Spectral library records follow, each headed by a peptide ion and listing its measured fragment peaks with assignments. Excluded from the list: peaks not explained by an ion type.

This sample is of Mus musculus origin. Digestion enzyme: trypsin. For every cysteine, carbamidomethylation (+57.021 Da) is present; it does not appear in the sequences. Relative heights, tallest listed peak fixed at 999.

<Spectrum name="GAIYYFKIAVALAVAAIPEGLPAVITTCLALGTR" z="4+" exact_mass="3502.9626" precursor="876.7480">
<x>120.081 136.076 169.097 171.113 175.119 199.107 227.102 242.150 256.165 268.165 284.124 333.188 355.233 397.208 405.213 446.270 482.298 517.309 563.817 565.300 599.337 630.397 655.878 656.380 686.886 691.398 715.349 740.931 776.457 776.952 790.419 884.983 885.483 891.475 956.508 992.513 1027.570 1105.602 1126.618 1197.676 1204.667 1275.721 1310.754 1372.760 1381.779</x>
<h>367 209 202 117 160 90 164 246 90 181 503 269 99 461 82 181 92 191 90 120 404 202 319 373 149 599 94 365 91 145 314 203 307 298 91 569 107 394 129 306 137 100 98 999 133</h>
<ion>"imm(F)" "imm(Y)" "internal PA" "internal AV" "y1" "internal PE-CO" "internal PE" "b3" "internal ALA" "internal GLP" "internal PEG" "y3" "internal IAVA" "internal IPEG" "b4" "y4" "internal PAVIT" "y5" "b10(2+)" "internal PEGLPA" "b11(2+)" "y6" "b12(2+)" "b12(2+)+i" "y13(2+)" "b13(2+)" "b6" "b14(2+)" "b15(2+)" "b15(2+)+i" "y7" "y17(2+)" "y17(2+)+i" "y8" "b8" "y9" "b9" "y10" "b10" "b11" "y11" "y12" "b12" "y13" "b13"</ion>
</Spectrum>
Estimated confidence: 99%

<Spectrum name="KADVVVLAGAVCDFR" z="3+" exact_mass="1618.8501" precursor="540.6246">
<x>101.072 120.081 129.066 175.119 200.102 213.160 228.134 305.162 315.167 322.187 348.660 363.230 385.209 398.750 414.234 427.264 437.216 485.305 513.304 597.244 612.372 653.344 696.308 725.451 767.346 824.369 895.412 924.547</x>
<h>89 436 112 287 107 54 166 67 77 999 77 120 63 71 119 54 133 88 349 737 797 65 360 337 116 642 395 132</h>
<ion>"internal AG-CO" "imm(F)" "internal AG" "y1" "internal AGA" "internal VL" "internal GAV" "y2-NH3" "b3" "y2" "y5(2+)" "b7(2+)" "internal ADVV" "b8(2+)" "b4" "b9(2+)" "y3" "a5" "b5" "y4" "b6" "y12(2+)" "y5" "b7" "y6" "y7" "y8" "b10"</ion>
</Spectrum>
Estimated confidence: 99%

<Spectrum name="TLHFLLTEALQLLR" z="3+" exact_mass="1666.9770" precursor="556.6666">
<x>101.071 102.055 110.072 120.081 157.134 175.119 185.128 187.144 197.129 203.101 213.086 215.138 227.173 231.098 242.150 257.138 261.159 271.175 285.132 288.203 313.186 321.720 352.197 355.234 384.258 398.217 401.286 469.258 471.269 478.265 499.264 504.776 511.337 512.319 529.345 584.353 594.339 612.349 625.396 642.428 697.438 707.422 713.469 725.432 808.471 826.477 842.512 937.514 943.555 955.517 1026.559</x>
<h>81 229 185 101 113 416 39 106 39 37 41 37 39 94 120 55 40 80 113 260 47 43 257 61 49 66 447 74 48 47 272 36 88 197 999 74 72 360 39 549 51 57 463 224 157 107 200 118 96 99 147</h>
<ion>"imm(Q)" "imm(E)" "imm(H)" "imm(F)" "internal AL-CO" "y1" "internal AL" "a2" "b2-H2O" "internal TE-CO" "internal TE-H2O" "b2" "internal LL" "internal TE" "internal LQ" "internal HF-CO" "internal FL" "y2-NH3" "internal HF" "y2" "internal ALQ" "y5(2+)" "b3" "internal LQL" "y3-NH3" "internal LHF" "y3" "b8-H2O(2+)" "a4" "b8(2+)" "b4" "b9-H2O(2+)" "y4-H2O" "y4-NH3" "y4" "a5" "b5-H2O" "b5" "y5-NH3" "y5" "a6" "b6-H2O" "y6" "b6" "b7-H2O" "b7" "y7" "b8-H2O" "y8" "b8" "b9"</ion>
</Spectrum>
Estimated confidence: 99%

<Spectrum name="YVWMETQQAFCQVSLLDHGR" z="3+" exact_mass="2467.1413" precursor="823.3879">
<x>101.071 110.071 120.081 136.076 159.091 175.119 235.144 263.138 296.197 314.207 369.199 399.221 484.225 597.307 710.391 797.425 880.431 896.500 1103.505 1184.576 1331.639 1402.668</x>
<h>171 134 477 999 908 305 540 156 120 211 396 101 147 120 101 377 128 190 139 160 143 141</h>
<ion>"imm(Q)" "imm(H)" "imm(F)" "imm(Y)" "imm(W)" "y1" "a2" "b2" "internal SLL-H2O" "internal SLL" "y3" "y7(2+)" "y4" "y5" "y6" "y7" "y15(2+)" "y8" "y18(2+)" "y10" "y11" "y12"</ion>
</Spectrum>
Estimated confidence: 99%

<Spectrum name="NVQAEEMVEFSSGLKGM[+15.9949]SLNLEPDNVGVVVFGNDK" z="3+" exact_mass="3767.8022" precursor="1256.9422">
<x>101.071 129.102 147.113 186.124 200.103 213.086 214.118 228.133 327.131 329.145 342.177 376.181 413.215 433.205 455.215 458.186 542.257 580.273 582.286 654.270 671.297 679.340 778.410 785.310 802.344 877.472 884.380 901.408 934.499 1030.442 1147.606 1359.688 1488.730 1601.814</x>
<h>296 129 95 555 126 75 291 94 83 132 395 73 219 270 122 95 123 551 92 86 231 403 328 79 165 76 107 106 459 96 175 999 148 80</h>
<ion>"imm(Q)" "y1-H2O" "y1" "a2" "internal QA" "internal PD" "b2" "internal VQ" "internal PDN" "internal QAE" "b3" "y3" "b4" "y4" "internal LEPD" "internal QAEE" "b5" "y5" "internal PDNVGV" "b6-NH3" "b6" "y6" "y7" "b7-NH3" "b7" "y8" "b8-NH3" "b8" "y9" "b9" "y11" "y13" "y14" "y15"</ion>
</Spectrum>
Estimated confidence: 99%